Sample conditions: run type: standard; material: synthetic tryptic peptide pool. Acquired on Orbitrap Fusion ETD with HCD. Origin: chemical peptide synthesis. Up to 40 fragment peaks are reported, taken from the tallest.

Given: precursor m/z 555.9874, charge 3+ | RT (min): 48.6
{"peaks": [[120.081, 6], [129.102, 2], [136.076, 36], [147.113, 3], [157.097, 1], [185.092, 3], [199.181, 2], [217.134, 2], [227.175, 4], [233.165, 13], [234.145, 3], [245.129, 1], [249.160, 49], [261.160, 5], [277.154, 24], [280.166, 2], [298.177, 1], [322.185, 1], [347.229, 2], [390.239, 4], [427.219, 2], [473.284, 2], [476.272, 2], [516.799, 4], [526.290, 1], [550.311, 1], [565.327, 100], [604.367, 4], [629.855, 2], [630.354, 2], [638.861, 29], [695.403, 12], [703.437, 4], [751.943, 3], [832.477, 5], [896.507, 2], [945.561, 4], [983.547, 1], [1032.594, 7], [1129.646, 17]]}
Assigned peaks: {"y1+ +K": 147.113, "y2+ +S": 234.145, "y3+ +L": 347.229, "y4+ +E": 476.272, "y5+ +K": 604.367, "y6+ +V": 703.437, "y7+ +E": 832.477, "y8+ +L": 945.561, "y8++": 473.284, "y9+ +S": 1032.594, "y9++": 516.799, "y10+ +P": 1129.646, "y10++": 565.327, "y11++ +F": 638.861, "y12++ +L": 695.403, "y13++ +L": 751.943, "b2+ +YL": 277.154, "b3+ +L": 390.239, "y1-H2O+": 129.102, "y11-H2O++": 629.855, "a2+": 249.160, "precursor-NH3+++": 550.311, "int. PS-CO": 157.097, "int. PS": 185.092, "int. LL-CO": 199.181, "int. FP-CO": 217.134, "int. LL": 227.175, "int. LF-CO": 233.165, "int. FP": 245.129, "int. LF": 261.160, "int. PSL-H2O": 280.166, "int. PSL": 298.177, "int. PSLE": 427.219, "int. PSLEV": 526.290, "immonium F": 120.081, "immonium Y": 136.076, "y11-H2O++ 13C": 630.354}
Candidates:
#1 YLLFPSLEVKELSK (prob. 99%)
Monoisotopic mass: 1664.9389 Da
Explained intensity: 99%
Bond coverage: 13 of 13
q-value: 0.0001
Stretches of unproven order: none